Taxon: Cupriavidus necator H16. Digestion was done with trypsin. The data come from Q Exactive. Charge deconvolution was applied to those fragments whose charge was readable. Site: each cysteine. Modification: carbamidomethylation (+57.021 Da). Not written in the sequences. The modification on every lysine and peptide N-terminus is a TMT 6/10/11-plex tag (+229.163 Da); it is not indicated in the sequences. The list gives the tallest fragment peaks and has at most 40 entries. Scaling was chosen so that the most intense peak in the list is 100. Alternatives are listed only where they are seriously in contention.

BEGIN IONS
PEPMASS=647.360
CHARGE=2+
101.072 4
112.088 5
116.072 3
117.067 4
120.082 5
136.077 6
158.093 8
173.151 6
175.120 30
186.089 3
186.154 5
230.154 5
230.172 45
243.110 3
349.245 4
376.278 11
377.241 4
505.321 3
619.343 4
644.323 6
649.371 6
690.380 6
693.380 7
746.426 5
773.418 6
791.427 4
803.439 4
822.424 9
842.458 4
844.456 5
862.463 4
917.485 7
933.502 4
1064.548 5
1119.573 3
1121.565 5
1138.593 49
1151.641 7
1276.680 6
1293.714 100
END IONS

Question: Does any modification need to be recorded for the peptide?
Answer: No, none.

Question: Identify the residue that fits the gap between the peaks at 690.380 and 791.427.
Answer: The two peaks differ by 101.047; this matches threonine (T), residue mass 101.048.

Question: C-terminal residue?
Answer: Arginine, i.e. R.

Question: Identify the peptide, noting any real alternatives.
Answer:
- FNGAATAASVR, 0.99

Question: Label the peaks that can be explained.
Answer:
y1	175.120
y9	803.439
y10	917.485
b1	377.241
b4	619.343
b5	690.380
b6	791.427
b7	862.463
b8	933.502
y1-NH3	158.093
b6-H2O	773.418
b7-H2O	844.456
a1	349.245
precursor	1293.714
internal NGA	243.110
imm R-NH3	112.088
imm F	120.082
cleaved tag	230.172

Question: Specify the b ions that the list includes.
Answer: b1, b4, b5, b6, b7 and b8.